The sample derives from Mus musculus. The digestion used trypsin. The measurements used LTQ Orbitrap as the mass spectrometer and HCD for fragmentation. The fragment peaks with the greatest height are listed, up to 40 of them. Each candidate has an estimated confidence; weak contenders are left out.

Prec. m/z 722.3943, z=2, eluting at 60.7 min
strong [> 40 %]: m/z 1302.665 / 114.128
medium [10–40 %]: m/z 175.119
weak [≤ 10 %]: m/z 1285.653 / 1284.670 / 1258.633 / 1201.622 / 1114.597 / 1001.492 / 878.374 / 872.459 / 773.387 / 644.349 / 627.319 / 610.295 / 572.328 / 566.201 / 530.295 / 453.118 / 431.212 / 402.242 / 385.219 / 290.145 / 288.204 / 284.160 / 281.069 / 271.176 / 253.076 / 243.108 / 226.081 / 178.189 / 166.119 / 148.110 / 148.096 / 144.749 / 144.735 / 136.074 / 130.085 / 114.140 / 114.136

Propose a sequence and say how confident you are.
- (+28.03)-ITSLEVENQNLR [strong]

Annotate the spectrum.
175.12,y1
288.20,y2
402.24,y3
530.30,y4
644.35,y5
773.39,y6
872.46,y7
1001.49,y8
1114.60,y9
1201.62,y10
1302.67,y11
572.33,b5
271.18,y2-NH3
385.22,y3-NH3
627.32,y5-NH3
1284.67,y11-H2O
1285.65,y11-NH3
114.13,a1
243.11,internal-NQ
431.21,internal-TSLE

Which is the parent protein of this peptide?
Elongation factor 1-delta (Eef1d, P57776), residues 84 to 95.

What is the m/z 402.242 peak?
The signal at m/z 402.242 is annotated y3: the last 3 residues (NLR), charge 1+.

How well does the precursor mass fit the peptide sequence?
Calculation gives m/z 722.3937, hence an error of +0.8 ppm.

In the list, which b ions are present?
b5.